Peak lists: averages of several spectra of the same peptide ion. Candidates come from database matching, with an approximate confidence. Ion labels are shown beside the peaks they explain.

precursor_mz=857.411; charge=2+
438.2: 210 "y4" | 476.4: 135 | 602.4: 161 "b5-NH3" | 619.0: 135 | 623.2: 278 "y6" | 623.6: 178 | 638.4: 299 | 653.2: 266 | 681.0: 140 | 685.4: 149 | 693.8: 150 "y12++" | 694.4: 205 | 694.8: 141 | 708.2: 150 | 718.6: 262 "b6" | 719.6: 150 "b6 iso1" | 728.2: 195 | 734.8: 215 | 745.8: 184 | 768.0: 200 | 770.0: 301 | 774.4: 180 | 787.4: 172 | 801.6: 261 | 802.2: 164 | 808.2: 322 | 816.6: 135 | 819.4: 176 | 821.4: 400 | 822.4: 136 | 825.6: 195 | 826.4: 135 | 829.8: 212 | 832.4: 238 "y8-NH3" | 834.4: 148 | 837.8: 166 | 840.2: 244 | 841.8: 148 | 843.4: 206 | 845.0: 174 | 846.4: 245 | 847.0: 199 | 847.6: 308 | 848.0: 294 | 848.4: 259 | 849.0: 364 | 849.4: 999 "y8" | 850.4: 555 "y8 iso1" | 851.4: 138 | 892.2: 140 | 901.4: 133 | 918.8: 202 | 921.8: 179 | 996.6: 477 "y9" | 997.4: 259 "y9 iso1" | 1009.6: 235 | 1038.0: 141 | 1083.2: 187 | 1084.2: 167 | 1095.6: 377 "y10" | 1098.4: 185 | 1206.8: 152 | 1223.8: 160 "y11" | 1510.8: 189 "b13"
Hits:
  DVLYQVM(ox)PEGQSFGK 99%
Mods: oxidation on M7; Intensity explained: 31%; Bond coverage: 8 of 14

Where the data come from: Origin (species): Danio rerio. Frag. method: CID. MS2 resolution: low (0.5 m/z tolerance).